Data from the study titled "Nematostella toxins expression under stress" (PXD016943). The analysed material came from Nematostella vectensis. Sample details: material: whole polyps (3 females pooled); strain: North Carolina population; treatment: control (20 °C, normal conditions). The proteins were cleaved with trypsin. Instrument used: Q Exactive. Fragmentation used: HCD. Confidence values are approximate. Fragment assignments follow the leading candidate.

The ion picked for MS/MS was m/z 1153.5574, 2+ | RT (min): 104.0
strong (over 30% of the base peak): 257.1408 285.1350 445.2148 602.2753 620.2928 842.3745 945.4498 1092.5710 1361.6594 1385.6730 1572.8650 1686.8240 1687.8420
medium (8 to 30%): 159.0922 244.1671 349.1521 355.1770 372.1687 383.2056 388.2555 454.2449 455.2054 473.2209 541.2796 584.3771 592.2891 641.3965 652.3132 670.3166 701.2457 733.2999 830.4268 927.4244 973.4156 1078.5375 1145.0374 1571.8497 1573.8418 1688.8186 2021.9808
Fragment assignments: 388.26 is y3 +LQK, 584.38 is y5 +PV, 641.40 is y6 +G, 1078.54 is y9 +NC(cam)Y, 1361.66 is y12 +PAD, 1686.82 is y15 +PLD, 2021.98 is y18 +STF, 285.14 is b2 +HF, 372.17 is b3 +S, 473.22 is b4 +T, 620.29 is b5 +F, 830.43 is b7 +PL, 945.45 is b8 +D, 455.21 is b4-H2O, 602.28 is b5-H2O, 927.42 is b8-H2O, 257.14 is a2, 592.29 is a5, 1145.04 is precursor-NH3^2+
Top candidate: HFSTFPLDPADNC(cam)YGPVLQK (confidence 0.99)
Modified residues: carbamidomethylation on C13 | Monoisotopic mass: 2305.0838 Da | Precursor mass error: +7.1 ppm | Share of listed intensity explained: 52% | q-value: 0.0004 | Specificity: one end was not made by the enzyme | Order not fixed by the main ion series: H1-F2, P6-L7, P9-D11, N12-Y14, P16-V17, L18-K20